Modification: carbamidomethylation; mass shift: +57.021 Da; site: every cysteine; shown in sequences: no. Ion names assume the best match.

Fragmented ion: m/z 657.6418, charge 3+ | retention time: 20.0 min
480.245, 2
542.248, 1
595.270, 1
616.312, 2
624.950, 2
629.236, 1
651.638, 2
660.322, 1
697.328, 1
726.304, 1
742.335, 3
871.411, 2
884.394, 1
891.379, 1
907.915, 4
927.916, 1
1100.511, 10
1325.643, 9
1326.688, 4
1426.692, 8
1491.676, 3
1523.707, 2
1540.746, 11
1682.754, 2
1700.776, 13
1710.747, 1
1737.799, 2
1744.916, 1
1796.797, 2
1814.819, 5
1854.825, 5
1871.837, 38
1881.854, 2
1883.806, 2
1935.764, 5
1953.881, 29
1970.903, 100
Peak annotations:
480.245 y4
595.270 y5
742.335 y6
1100.511 y9
1325.643 y11
1426.692 y12
1540.746 y13
1700.776 y14
1814.819 y15
907.915 y15^2
1871.837 y16
871.411 b8
1491.676 b13
884.394 b15^2
542.248 y9-NH3^2
1523.707 y13-NH3
1682.754 y14-H2O
1796.797 y15-H2O
1854.825 y16-NH3
927.916 y16-NH3^2
629.236 b6-NH3
651.638 prec-H2O^3
1970.903 prec
Likeliest peptide: VGNCNTPKPNFFDFEGK (confident)
Formula: C88H127N23O27S
Error: +2.2 ppm
Bond coverage: 11 of 16
Species: Mus musculus
Residues the ladder does not order: P7-K8, P9-F11, F14-E15, G16-K17

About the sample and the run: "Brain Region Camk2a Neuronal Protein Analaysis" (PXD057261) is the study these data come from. The sample material stems from Mus musculus. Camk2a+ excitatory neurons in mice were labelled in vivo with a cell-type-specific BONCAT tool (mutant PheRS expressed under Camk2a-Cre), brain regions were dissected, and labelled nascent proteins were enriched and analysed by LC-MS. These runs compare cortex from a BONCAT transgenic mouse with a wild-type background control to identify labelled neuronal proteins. The sample: extract: BONCAT-labelled protein enrichment (DBCO beads). Digestion of the proteins employed trypsin. The mass spectrometer used for acquisition was timsTOF Pro.